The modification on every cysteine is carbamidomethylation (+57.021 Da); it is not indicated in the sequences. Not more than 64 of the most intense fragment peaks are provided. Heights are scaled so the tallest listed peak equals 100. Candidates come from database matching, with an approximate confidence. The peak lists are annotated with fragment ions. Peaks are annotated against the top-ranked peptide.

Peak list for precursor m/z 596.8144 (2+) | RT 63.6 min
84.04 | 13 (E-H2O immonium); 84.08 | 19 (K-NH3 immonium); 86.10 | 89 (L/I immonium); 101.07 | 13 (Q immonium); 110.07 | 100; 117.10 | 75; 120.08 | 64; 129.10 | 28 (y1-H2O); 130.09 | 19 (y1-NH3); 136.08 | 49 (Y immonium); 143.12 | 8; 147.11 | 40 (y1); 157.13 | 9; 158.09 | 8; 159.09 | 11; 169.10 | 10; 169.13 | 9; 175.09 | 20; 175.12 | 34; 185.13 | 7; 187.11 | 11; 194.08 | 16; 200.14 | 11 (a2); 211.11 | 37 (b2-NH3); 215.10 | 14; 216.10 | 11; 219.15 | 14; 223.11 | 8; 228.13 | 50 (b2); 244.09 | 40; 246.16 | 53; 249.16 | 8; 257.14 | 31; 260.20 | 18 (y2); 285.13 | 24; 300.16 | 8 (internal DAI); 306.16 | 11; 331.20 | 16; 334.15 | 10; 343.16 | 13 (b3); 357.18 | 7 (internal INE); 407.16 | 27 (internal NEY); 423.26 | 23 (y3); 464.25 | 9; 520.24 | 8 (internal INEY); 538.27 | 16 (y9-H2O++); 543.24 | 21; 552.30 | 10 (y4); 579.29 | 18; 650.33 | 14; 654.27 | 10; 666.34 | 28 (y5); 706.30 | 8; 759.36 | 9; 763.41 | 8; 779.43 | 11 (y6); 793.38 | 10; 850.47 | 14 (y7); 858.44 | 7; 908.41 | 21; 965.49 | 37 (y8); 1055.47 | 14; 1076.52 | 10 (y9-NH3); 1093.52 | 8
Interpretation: VQDAINEYIK (high)
Calculated monoisotopic mass: 1191.6136 Da
Backbone bonds with an ion: 8 of 9
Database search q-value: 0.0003
Neutral mass: 1191.614 Da
Order not shown by the fragments: V1-Q2

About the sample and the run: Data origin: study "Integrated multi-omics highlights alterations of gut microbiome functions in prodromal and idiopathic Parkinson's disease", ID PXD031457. Sample conditions: organism: human gut metagenome; material: feces. Protease used: trypsin. The mass spectrometer was Q Exactive HF.